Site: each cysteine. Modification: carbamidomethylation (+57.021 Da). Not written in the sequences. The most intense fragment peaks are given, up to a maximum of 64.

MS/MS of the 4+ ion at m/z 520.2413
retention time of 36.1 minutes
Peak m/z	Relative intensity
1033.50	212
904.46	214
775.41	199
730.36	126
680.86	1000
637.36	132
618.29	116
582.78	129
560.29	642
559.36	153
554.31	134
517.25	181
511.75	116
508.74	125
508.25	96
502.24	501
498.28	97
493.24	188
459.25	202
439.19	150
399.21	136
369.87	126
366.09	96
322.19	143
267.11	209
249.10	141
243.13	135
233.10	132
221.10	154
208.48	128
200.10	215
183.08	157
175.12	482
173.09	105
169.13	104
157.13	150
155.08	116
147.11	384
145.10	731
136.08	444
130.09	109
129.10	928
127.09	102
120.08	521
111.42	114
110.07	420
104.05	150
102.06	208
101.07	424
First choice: TAEHFQEAMEESKTHFR (prob. 99%)
Mods: none | Formula: C89H132N26O30S | Monoisotopic mass: 2076.9323 Da | Share of listed intensity explained: 49% | Backbone bonds with an ion: 11 of 16 | From protein: 45 kDa calcium-binding protein (SDF4, Q9BRK5) | Residues: 131-147 | Precursor neutral mass: 2076.936 Da | Residues the ladder does not order: T1-A2, E3-H4, F5-E7, S12-K13
Matched peaks: {"175.12": "y1 +R", "322.19": "y2 +F", "459.25": "y3 +H", "560.29": "y4 +T", "775.41": "y6 +SK", "904.46": "y7 +E", "1033.50": "y8 +E", "517.25": "y8^2", "582.78": "y9^2 +M", "618.29": "y10^2 +A", "173.09": "b2 +TA", "439.19": "b4 +EH", "508.25": "y8-18^2", "508.74": "y8-17^2", "155.08": "b2-18", "145.10": "a2", "249.10": "int(EH-18)", "267.11": "int(EH)", "101.07": "immonium Q", "102.06": "immonium E", "104.05": "immonium M", "110.07": "immonium H", "120.08": "immonium F"}

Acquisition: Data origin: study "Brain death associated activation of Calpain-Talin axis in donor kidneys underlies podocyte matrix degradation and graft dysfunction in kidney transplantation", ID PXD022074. Sample source (organism): Homo sapiens. Protein cleavage by trypsin. Measured on Q Exactive HF.